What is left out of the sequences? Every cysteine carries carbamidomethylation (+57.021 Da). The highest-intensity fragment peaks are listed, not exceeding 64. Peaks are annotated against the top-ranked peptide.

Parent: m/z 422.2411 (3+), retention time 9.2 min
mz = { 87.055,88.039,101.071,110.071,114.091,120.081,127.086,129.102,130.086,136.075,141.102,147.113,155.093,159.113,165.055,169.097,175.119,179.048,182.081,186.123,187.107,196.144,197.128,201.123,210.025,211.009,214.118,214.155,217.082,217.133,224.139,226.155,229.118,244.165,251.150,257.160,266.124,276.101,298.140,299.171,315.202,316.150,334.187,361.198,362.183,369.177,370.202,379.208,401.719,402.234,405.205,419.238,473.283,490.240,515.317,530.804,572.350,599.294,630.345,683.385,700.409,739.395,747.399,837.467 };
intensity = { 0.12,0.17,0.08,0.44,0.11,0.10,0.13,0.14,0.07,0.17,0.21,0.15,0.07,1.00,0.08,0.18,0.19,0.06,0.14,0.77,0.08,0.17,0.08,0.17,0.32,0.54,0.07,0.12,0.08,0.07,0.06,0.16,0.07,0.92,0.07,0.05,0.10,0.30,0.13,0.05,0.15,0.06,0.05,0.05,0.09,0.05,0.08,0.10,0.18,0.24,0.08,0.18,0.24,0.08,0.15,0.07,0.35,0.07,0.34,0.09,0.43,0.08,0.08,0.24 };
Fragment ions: 175.119 [y1], 473.283 [y4], 572.350 [y5], 700.409 [y6], 837.467 [y7], 419.238 [y7^2], 187.107 [b2], 257.160 [y2-17], 683.385 [y6-17], 169.097 [b2-18], 298.140 [b3-17], 159.113 [a2], 299.171 [int QVA], 379.208 [int QIH], 101.071 [imm(Q)], 110.071 [imm(H)]
Ranking:
1. SVQIHQVAQVR, secure
Modifications: none
Chemical formula: C54H93N19O16
Error: -2.6 ppm
Share of listed intensity explained: 33%
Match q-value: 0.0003
Protein's organism: Homo sapiens
Observed mass: 1263.701 Da
Termini: one end was not made by the enzyme

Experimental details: Sample: Homo sapiens. Sample conditions: material: conditioned medium; strain: follower subpopulation. The peptides result from digestion with trypsin. Instrument: Thermo Orbitrap Fusion Lumos Tribrid, HCD.